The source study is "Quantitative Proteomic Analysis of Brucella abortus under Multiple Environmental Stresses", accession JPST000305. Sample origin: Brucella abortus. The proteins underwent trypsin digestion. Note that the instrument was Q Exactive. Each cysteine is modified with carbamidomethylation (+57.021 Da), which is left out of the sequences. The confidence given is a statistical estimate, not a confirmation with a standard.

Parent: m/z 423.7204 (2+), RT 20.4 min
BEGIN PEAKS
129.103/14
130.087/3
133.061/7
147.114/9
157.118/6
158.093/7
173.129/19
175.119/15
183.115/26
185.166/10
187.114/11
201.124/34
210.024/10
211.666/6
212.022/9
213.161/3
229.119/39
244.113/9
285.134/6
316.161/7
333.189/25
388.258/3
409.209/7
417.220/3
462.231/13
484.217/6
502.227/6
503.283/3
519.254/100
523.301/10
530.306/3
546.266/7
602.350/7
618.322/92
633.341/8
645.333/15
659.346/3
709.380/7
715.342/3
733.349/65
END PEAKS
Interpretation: LDVGEGTR [confident]
Elemental formula: C34H59N11O14
Mass error: +2.3 ppm
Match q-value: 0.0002
Protein match: Outer membrane efflux family protein (BruAb1_0954, Q57DG8)
Position in protein: 173-180
Protein's organism: Brucella abortus
Measured neutral mass: 845.426 Da
Order taken from the database: G6-T7
Explained peaks:
- 158.093: y1-NH3+
- 175.119: y1+
- 201.124: a2+
- 229.119: b2+
- 316.161: y3-NH3+
- 333.189: y3+
- 462.231: y4+
- 502.227: y5-NH3+
- 519.254: y5+
- 618.322: y6+
- 715.342: y7-H2O+
- 733.349: y7+